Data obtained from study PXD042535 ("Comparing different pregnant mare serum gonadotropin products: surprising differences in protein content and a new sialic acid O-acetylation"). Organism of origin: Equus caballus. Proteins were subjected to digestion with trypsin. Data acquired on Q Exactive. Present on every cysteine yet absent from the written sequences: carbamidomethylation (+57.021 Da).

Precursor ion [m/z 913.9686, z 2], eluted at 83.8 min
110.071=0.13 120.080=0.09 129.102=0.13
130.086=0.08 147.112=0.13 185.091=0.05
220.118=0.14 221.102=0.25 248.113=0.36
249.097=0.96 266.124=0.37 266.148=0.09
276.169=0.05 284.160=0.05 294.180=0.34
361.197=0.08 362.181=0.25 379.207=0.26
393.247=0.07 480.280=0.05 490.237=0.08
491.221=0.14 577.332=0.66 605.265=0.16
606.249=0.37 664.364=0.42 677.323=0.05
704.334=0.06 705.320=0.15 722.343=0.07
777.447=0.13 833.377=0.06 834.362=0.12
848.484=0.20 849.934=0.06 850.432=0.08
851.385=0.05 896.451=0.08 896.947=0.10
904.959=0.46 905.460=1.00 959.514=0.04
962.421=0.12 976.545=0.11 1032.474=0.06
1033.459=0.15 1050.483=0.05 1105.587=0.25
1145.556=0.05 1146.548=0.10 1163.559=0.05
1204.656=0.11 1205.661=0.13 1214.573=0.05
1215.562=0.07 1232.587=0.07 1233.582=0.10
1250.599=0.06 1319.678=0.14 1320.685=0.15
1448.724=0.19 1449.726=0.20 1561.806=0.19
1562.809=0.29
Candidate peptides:
* QHLEDVEQALSPSVFK (0.99)
Modified residues: none
Explained intensity: 92%
Bond coverage: 15 of 15
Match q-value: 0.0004
Assignments:
Imm-H: 110.07
Imm-F: 120.08
y(1)-H2O: 129.10
y(1)-NH3: 130.09
y(1): 147.11
internal-SP: 185.09
b(2)-H2O: 248.11
b(2)-NH3: 249.10
b(2): 266.12
internal-PSV-H2O: 266.15
y(2)-H2O: 276.17
internal-PSV: 284.16
y(2): 294.18
b(3)-H2O: 361.20
b(3)-NH3: 362.18
b(3): 379.21
y(3): 393.25
y(4): 480.28
b(4)-NH3: 491.22
y(5): 577.33
b(5)-H2O: 605.27
b(5)-NH3: 606.25
y(6): 664.36
b(6)-H2O: 704.33
b(6)-NH3: 705.32
b(6): 722.34
y(7): 777.45
b(7)-H2O: 833.38
b(7)-NH3: 834.36
y(8): 848.48
y(15)++: 849.93
y(15)++ isotope: 850.43
b(7): 851.39
precursor-H2O++: 904.96
precursor-NH3++: 905.46
y(9)-NH3: 959.51
b(8)-NH3: 962.42
y(9): 976.55
b(9)-H2O: 1032.47
b(9)-NH3: 1033.46
b(9): 1050.48
y(10): 1105.59
b(10)-H2O: 1145.56
b(10)-NH3: 1146.55
b(10): 1163.56
y(11): 1204.66
y(11) isotope: 1205.66
b(11)-H2O: 1232.59
b(11): 1250.60
y(12): 1319.68
y(12) isotope: 1320.69
y(13): 1448.72
y(13) isotope: 1449.73
y(14): 1561.81
y(14) isotope: 1562.81